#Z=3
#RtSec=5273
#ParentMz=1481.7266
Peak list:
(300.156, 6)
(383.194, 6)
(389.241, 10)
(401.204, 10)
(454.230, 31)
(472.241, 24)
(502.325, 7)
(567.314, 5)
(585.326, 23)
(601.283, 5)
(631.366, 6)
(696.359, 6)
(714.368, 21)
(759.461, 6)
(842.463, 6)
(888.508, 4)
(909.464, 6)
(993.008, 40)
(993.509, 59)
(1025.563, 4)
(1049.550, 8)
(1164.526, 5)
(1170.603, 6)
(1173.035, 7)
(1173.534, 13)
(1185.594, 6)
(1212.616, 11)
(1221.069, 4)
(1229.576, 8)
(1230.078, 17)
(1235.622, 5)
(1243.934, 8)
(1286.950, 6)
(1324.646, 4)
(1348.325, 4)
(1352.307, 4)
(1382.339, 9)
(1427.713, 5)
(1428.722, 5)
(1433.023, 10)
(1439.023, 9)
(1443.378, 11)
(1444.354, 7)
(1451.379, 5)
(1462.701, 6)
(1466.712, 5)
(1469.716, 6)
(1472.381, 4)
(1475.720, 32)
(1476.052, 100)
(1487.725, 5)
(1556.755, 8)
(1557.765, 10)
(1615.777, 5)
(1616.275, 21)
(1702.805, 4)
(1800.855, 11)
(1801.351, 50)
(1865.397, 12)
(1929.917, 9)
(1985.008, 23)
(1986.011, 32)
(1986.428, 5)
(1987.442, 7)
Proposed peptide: DALTAIEKPTGDEQSSGC[+57.0215]LEN[+0.9840]QLPAFLEELC[+57.0215]HEKEILEK
Reliability: 45%
Other possibilities: DALTAIEKPTGDEQSSGC[+57.0215]LENQ[+0.9840]LPAFLEELC[+57.0215]HEKEILEK (confidence 30%); DALTAIEKPTGDEQSSGC[+57.0215]LENQLPAFLEELC[+57.0215]HEKEILEK at M+1 (confidence 10%)
Protein: Alpha-fetoprotein (AFP, P02771)
Location: 69-107
Taxon: Homo sapiens
Peak assignments (best match): prec-NH3 3+ = 1476.052, y16 2+ isotope = 993.509, y31 2+ = 1801.351, y16 2+ = 993.008, prec-H2O 3+ = 1475.720, y16 isotope = 1986.011, b5-H2O = 454.230, b5 = 472.241, b6 = 585.326, y16 = 1985.008, y27 2+ = 1616.275, b7 = 714.368, b23 2+ = 1230.078, b22 2+ = 1173.534, y32 2+ = 1865.397, y38 3+ = 1443.378, b12 = 1212.616, b4 = 401.204, y3 = 389.241, b15 isotope = 1557.765, y33 2+ = 1929.917, b15 = 1556.755, y17 2+ = 1049.550, y4 = 502.325, b3 = 300.156, b14 = 1469.716, b8 = 842.463, y6 = 759.461, b4-H2O = 383.194, b7-H2O = 696.359, y9 = 1185.594, y5 = 631.366, b22-H2O 2+ = 1164.526, b6-H2O = 567.314, y25 2+ = 1487.725, y20 2+ = 1235.622, y11 isotope = 1428.722, y11 = 1427.713, b23-H2O 2+ = 1221.069, y8 = 1025.563, y7 = 888.508

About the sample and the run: Organism: Homo sapiens. Conditions of this sample: clinical group: histologically normal; time: fetal; material: liver; extract: basic reversed-phase peptide fractionation; method: basic reversed-phase fractionation, LTQ Orbitrap Elite; fraction: 13. Enzymatic digestion was performed using trypsin. Fragmentation = HCD.